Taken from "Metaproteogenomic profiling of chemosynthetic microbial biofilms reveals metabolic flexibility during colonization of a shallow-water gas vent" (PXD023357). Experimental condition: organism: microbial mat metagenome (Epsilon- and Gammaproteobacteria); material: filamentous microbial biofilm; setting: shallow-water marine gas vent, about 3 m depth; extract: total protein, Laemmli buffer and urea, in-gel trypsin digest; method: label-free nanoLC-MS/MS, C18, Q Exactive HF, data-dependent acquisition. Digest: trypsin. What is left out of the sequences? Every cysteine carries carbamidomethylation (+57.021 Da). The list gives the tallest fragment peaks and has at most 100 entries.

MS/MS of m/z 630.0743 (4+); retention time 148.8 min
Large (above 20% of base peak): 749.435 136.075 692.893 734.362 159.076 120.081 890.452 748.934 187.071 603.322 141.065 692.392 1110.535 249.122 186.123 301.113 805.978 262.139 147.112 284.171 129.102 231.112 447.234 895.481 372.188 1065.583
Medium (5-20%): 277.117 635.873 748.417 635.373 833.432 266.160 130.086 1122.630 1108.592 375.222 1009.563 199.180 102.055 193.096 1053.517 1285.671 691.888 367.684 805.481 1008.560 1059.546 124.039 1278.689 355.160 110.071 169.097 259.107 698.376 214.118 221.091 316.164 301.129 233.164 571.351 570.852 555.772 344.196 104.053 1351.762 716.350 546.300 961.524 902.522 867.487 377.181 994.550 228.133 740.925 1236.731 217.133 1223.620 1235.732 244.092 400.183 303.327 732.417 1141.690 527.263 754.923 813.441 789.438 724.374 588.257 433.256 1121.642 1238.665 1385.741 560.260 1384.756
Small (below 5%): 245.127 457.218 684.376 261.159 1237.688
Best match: no confident match
Observed mass: 2516.268 Da